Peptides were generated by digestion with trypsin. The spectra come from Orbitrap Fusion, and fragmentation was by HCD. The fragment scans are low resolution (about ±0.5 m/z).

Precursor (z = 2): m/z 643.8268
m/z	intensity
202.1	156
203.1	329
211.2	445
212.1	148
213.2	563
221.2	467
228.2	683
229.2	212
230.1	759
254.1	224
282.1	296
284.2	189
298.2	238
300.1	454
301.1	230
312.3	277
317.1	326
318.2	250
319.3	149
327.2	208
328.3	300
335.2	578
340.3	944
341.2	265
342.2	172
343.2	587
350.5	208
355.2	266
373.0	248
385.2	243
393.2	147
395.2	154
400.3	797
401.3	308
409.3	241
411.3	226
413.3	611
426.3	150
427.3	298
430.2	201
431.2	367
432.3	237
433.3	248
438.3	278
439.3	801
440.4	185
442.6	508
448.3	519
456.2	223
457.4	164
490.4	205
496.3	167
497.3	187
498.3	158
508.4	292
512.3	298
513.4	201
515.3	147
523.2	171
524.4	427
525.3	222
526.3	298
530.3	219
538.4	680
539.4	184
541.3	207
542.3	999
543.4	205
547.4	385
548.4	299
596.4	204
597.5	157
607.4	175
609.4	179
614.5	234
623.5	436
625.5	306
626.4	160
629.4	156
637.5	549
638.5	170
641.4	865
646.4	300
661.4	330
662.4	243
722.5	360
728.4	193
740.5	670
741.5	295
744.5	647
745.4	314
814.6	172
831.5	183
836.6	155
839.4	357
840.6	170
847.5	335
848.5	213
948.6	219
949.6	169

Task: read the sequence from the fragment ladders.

The neutral mass is 1285.639 Da for the 2+ precursor at m/z 643.8268.

With water plus a proton (19.018) as the starting point, the y ladder from the C-terminus reads:
y2 221.2: +202.2 = possibly A + M, or C + V, or D + S, or T + T (order not shown)
y3 335.2: +114.0 = N
y4 448.3: +113.1 = L/I
y5 547.4: +99.1 = V
y6 646.4: +99.0 = V
y7 745.4: +99.0 = V
The last y ion falls 541.2 short of MH+, which corresponds to a gap, left open

Here is the b series, read from the N-terminus and starting from a proton (1.007):
b2 203.1: +202.1 = possibly A + M, or C + V, or D + S, or T + T (order not shown)
b3 300.1: +97.0 = P
b4 413.3: +113.2 = L/I
b5 542.3: +129.0 = E
b6 641.4: +99.1 = V
b7 740.5: +99.1 = V
b8 839.4: +98.9 = V

Result: [202.1 Da]PLEVVVLN[202.2 Da], incomplete where a mass is shown. I and L are not distinguished.

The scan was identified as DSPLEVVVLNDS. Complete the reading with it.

The gap of 202.1 is DS, calculated 202.059.
The gap of 202.2 is DS, calculated 202.059.
Total: 1285.640 Da calculated, 1285.639 Da from the precursor.

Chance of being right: 0.99
Labelled peaks:
203.1 b2
221.2 y2
282.1 b3-H2O
300.1 b3
335.2 y3
385.2 a4
395.2 b4-H2O
413.3 b4
430.2 y4-H2O
448.3 y4
524.4 b5-H2O
530.3 y5-NH3
542.3 b5
543.4 b5 13C
547.4 y5
629.4 y6-NH3
641.4 b6
646.4 y6
728.4 y7-NH3
740.5 b7
741.5 b7 13C
745.4 y7
839.4 b8
840.6 b8 13C